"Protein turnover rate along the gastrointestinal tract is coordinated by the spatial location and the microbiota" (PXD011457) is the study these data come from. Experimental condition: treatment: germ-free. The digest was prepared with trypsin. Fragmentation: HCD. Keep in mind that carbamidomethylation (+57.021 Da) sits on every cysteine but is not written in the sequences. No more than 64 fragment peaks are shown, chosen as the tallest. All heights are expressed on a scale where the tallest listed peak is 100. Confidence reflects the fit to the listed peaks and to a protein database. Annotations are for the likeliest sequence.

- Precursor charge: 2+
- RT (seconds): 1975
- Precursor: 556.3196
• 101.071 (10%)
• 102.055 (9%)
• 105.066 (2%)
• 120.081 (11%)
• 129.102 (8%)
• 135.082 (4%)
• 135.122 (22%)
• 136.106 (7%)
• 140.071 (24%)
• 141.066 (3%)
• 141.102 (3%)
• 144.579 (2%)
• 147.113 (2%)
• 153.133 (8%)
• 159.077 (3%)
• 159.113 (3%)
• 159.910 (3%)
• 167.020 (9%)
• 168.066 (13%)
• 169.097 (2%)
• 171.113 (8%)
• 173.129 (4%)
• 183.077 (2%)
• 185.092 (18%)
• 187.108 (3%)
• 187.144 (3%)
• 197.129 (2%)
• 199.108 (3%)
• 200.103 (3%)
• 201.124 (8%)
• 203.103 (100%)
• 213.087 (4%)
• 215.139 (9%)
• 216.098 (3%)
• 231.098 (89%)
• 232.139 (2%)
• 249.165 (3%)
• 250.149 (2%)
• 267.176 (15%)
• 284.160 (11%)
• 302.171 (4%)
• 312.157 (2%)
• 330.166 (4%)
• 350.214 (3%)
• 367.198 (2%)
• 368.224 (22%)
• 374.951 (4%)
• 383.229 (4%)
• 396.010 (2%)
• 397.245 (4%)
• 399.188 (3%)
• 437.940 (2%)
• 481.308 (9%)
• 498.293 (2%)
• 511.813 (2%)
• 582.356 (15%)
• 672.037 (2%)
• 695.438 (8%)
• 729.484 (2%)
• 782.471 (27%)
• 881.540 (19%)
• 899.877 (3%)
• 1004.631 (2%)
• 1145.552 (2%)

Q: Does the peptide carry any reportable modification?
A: Yes, namely a heavy SILAC label on K10.

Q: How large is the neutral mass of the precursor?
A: 1110.625 Da, from (m/z − 1.00728) × 2.

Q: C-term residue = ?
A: Lysine, K.

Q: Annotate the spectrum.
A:
* 102.055 = immonium E
* 135.122 = y1-H2O
* 136.106 = y1-NH3
* 153.133 = y1
* 159.113 = int(VS-CO)
* 169.097 = int(VS-H2O)
* 173.129 = int(SL-CO)
* 187.108 = int(VS)
* 187.144 = int(LT-CO)
* 197.129 = int(LT-H2O)
* 201.124 = int(SL)
* 203.103 = a2
* 213.087 = b2-H2O
* 215.139 = int(LT)
* 216.098 = int(TN)
* 231.098 = b2
* 249.165 = y2-H2O
* 250.149 = y2-NH3
* 267.176 = y2
* 302.171 = a3
* 312.157 = b3-H2O
* 330.166 = b3
* 350.214 = y3-H2O
* 368.224 = y3
* 383.229 = y7-NH3++
* 399.188 = b4-H2O
* 481.308 = y4
* 582.356 = y5
* 695.438 = y6
* 782.471 = y7
* 881.540 = y8

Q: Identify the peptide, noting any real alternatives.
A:
#1 TEVSLTLTNK[+6.0201] (0.99)

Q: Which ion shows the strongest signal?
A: The ion a2 gives the peak at m/z 203.103; it corresponds to the first 2 residues (TE), charge 1+, minus CO.

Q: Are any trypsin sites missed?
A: None.